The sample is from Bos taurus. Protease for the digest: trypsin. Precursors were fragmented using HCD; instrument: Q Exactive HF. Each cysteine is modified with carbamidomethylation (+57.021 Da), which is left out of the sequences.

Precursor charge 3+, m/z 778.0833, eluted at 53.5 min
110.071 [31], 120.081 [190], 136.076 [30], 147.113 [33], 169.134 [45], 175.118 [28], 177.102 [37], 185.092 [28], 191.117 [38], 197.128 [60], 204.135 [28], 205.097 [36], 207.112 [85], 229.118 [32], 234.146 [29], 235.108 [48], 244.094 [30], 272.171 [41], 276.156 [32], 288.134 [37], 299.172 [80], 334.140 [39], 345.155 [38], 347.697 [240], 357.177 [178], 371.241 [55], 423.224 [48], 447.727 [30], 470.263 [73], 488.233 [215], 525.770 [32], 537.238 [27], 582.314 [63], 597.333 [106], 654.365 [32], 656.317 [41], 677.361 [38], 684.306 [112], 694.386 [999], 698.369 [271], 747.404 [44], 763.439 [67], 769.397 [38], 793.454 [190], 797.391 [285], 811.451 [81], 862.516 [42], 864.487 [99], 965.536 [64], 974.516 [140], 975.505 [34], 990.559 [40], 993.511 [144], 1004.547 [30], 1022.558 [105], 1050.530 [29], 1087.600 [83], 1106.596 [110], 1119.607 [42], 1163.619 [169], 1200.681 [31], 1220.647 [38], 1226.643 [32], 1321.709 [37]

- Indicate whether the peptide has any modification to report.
  The answer is no.

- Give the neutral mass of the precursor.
  2331.228 Da, calculated as (m/z − 1.00728) × 3.

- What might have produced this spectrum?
  LNDGHFIPVLGFGTAVPPEVPR
Certainty: firm, 99%
Could also be: none in contention

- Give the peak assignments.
  y6	694.386
b7	797.391
y6 2+	347.697
Imm-F	120.081
y7	793.454
b11	1163.619
b9	993.511
b6	684.306
b10	1106.596
y5	597.333
y10	1022.558
y8	864.487
y5 2+	299.172
y9	965.536
b11 2+	582.314
internal-PV	197.128
y3	371.241
internal-VPPE	423.224
internal-PV-CO	169.134
a6	656.317
y2	272.171
b6-NH3 2+	334.140
a7	769.397
y6-NH3	677.361
y13-H2O	1321.709
internal-GF-CO	177.102
internal-GF	205.097
b9-H2O	975.505
y12	1226.643
internal-EV	229.118
Imm-H	110.071
y10-H2O	1004.547
b8 2+	447.727
y1	175.118
b5	537.238

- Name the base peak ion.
  m/z 694.386 represents y6, namely the last 6 residues (PPEVPR), charge 1+.

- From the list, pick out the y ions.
  y1, y2, y3, y5, y6, y7, y8, y9, y10 and y12.

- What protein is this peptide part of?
  NADP-dependent oxidoreductase domain-containing protein (LOC132342088, A0AAA9SK09), residues 10 to 31; the same sequence is also encoded elsewhere (other genes: 1).